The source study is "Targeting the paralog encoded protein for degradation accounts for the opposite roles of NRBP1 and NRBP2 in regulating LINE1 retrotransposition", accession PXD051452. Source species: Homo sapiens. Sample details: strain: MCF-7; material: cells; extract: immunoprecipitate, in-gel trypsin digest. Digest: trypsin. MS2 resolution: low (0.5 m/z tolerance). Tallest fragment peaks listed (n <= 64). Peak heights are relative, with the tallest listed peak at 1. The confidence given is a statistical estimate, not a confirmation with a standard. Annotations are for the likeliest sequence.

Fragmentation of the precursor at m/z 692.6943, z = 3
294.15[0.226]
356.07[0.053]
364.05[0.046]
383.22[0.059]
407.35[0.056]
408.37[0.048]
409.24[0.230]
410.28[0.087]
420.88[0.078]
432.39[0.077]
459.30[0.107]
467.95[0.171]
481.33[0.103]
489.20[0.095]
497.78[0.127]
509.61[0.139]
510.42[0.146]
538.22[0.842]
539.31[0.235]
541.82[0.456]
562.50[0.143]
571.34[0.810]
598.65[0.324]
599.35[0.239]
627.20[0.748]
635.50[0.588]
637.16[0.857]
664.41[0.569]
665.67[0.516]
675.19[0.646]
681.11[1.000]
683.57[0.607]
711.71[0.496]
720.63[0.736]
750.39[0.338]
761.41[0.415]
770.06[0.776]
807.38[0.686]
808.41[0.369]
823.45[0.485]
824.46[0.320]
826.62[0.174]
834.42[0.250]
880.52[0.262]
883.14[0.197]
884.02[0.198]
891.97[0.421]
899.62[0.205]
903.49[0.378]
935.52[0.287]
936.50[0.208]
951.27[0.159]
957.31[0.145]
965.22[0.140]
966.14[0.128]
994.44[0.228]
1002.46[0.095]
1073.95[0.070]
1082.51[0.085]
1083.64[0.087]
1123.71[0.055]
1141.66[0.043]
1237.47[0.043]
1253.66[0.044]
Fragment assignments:
720.63: y_5
807.38: y_6
935.52: y_7
1082.51: y_8
541.82: y_8^2
598.65: y_9^2
497.78: b_8^2
1141.66: b_9
571.34: b_9^2
635.50: b_10^2
1123.71: b_9-H2O
562.50: b_9-H2O^2
808.41: y_6 13C
936.50: y_7 13C
Top candidate: LQLERQLIM[+15.9949]QSEMRER
Probability: 85%
Other candidates: LQLERQLIMQSEM[+15.9949]RER, probability 5%
Modified residues: oxidation on M9 | Precursor mass error: -0.2 ppm | Measured neutral mass: 2075.061 Da